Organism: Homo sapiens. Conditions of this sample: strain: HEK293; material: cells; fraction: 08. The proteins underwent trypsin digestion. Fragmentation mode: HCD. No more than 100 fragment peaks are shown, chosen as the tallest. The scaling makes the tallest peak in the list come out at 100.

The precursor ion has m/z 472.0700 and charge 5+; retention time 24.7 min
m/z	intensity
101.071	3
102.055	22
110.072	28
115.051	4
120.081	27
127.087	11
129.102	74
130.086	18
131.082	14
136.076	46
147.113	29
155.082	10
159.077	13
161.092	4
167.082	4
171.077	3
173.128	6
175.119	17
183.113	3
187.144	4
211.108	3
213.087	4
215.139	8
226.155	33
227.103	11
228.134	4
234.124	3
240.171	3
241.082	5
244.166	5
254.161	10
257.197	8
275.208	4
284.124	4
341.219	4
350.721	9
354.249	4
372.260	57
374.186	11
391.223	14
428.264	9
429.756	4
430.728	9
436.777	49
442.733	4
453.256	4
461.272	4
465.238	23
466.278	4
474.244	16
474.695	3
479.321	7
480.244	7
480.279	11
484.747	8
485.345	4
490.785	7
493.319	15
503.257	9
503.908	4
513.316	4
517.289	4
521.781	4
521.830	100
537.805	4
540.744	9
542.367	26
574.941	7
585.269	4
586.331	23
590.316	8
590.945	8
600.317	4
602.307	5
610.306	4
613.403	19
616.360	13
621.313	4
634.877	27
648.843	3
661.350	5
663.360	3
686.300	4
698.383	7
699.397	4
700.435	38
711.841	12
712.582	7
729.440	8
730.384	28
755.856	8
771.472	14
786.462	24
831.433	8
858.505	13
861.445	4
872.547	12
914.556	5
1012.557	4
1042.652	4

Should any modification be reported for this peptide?
Nope.

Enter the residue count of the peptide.
Number of residues: 23.

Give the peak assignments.
* 147.113 = y1 +K
* 275.208 = y2 +K
* 372.260 = y3 +P
* 485.345 = y4 +L
* 542.367 = y5 +G
* 613.403 = y6 +A
* 700.435 = y7 +S
* 350.721 = y7^2
* 771.472 = y8 +A
* 858.505 = y9 +S
* 429.756 = y9^2
* 480.279 = y10^2 +T
* 257.197 = b2 +KK
* 129.102 = b2^2
* 354.249 = b3 +P
* 872.547 = b8
* 436.777 = b8^2
* 493.319 = b9^2 +L
* 1042.652 = b10 +G
* 521.830 = b10^2
* 634.877 = b12^2 +PE
* 699.397 = b13^2 +E
* 130.086 = y1-NH3
* 600.317 = y12-H2O^2
* 648.843 = y13-H2O^2
* 240.171 = b2-NH3
* 428.264 = b8-NH3^2
* 513.316 = b10-NH3^2
* 127.087 = int. GP-CO
* 131.082 = int. SA-CO
* 155.082 = int. GP
* 159.077 = int. SA
* 226.155 = int. KP
* 227.103 = int. PE
* 254.161 = int. PR
* 284.124 = int. GPE
* 616.360 = int. PRPPPA
* 102.055 = E immonium

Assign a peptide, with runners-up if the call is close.
KKPRPPPALGPEETSASAGLPKK
Probability correct: 0.90